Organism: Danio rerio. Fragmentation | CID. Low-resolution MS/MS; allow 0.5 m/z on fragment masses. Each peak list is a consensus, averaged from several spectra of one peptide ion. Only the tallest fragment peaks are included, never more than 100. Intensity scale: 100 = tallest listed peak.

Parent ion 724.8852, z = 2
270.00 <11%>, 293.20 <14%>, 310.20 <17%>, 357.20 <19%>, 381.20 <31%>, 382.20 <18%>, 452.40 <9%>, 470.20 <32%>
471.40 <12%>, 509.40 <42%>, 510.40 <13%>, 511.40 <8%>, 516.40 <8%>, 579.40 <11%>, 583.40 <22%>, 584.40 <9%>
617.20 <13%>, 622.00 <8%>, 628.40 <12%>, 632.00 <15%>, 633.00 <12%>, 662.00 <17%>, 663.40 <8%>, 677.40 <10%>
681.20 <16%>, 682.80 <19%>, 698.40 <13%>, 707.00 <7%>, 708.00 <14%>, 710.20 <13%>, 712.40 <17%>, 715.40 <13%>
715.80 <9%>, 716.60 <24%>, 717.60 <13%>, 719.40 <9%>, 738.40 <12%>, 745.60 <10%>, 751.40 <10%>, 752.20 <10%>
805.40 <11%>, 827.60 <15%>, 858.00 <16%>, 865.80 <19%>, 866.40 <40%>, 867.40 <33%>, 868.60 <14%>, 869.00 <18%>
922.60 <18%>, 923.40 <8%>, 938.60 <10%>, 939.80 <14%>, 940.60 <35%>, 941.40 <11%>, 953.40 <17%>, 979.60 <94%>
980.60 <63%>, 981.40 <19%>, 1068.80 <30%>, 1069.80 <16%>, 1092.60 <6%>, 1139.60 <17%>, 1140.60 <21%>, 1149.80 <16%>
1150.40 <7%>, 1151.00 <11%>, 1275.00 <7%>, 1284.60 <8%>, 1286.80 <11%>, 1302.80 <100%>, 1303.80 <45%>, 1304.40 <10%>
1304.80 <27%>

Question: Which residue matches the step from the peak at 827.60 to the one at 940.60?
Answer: The residue mass of leucine or isoleucine (L/I) is 113.08, which matches the gap of 113.00.

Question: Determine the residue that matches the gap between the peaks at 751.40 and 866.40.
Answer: The gap amounts to 115.00; the matching residue is aspartate (D) at residue mass 115.03.

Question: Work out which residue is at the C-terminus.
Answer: K (lysine).

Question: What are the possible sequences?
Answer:
  DALGILDELQAYK - near certain

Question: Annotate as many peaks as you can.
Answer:
m/z 293.20: y2-NH3+
m/z 310.20: y2+
m/z 357.20: b4+
m/z 381.20: y3+
m/z 452.40: b5-H2O+
m/z 470.20: b5+
m/z 471.40: b5+ 13C
m/z 509.40: y4+
m/z 510.40: y4+ 13C
m/z 583.40: b6+
m/z 584.40: b6+ 13C
m/z 632.00: y11++
m/z 698.40: b7+
m/z 715.80: prec-H2O++
m/z 751.40: y6+
m/z 827.60: b8+
m/z 866.40: y7+
m/z 922.60: b9-H2O+
m/z 923.40: b9-H2O+ 13C
m/z 940.60: b9+
m/z 941.40: b9+ 13C
m/z 979.60: y8+
m/z 980.60: y8+ 13C
m/z 1092.60: y9+
m/z 1139.60: b11+
m/z 1149.80: y10+
m/z 1284.60: b12-H2O+
m/z 1302.80: b12+
m/z 1303.80: b12+ 13C

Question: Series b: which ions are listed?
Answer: b4, b5, b6, b7, b8, b9, b11 and b12.